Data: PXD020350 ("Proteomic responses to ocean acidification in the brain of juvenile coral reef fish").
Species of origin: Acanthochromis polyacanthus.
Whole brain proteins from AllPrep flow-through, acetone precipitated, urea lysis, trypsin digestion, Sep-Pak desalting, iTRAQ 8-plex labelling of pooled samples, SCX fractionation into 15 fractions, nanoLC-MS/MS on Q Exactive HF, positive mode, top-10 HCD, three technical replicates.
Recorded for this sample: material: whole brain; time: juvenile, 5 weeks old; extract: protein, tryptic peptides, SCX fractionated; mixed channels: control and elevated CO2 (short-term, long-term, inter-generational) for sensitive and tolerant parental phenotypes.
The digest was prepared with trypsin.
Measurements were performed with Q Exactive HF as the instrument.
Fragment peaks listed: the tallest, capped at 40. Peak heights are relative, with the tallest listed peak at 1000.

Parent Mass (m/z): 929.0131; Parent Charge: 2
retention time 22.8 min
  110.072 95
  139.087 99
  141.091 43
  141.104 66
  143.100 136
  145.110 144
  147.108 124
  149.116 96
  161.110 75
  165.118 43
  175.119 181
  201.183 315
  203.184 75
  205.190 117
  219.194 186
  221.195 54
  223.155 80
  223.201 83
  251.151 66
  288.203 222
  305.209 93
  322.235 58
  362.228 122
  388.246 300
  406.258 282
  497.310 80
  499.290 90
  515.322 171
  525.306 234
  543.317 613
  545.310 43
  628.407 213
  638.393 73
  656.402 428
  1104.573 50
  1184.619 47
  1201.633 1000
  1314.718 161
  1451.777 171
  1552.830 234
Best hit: (itraq8)-THLPGFVQQAGELR [near certain]
Calculated mass: 1856.0211 Da | Precursor error: -5.1 ppm | Explained intensity: 61% | Cleavages seen: 7 of 13 | Protein: Peroxiredoxin-5 (A0A3Q1F747) | Organism: Acanthochromis polyacanthus
Interpreted peaks: imm H = 110.072, y1 = 175.119, HL-CO internal = 223.155, HL internal = 251.151, y2 = 288.203, b1 = 406.258, a2 = 515.322, b2-H2O = 525.306, b2 = 543.317, y5 = 545.310, a3 = 628.407, b3-H2O = 638.393, b3 = 656.402, y10 = 1104.573, y11-NH3 = 1184.619, y11 = 1201.633, y12 = 1314.718, y13 = 1451.777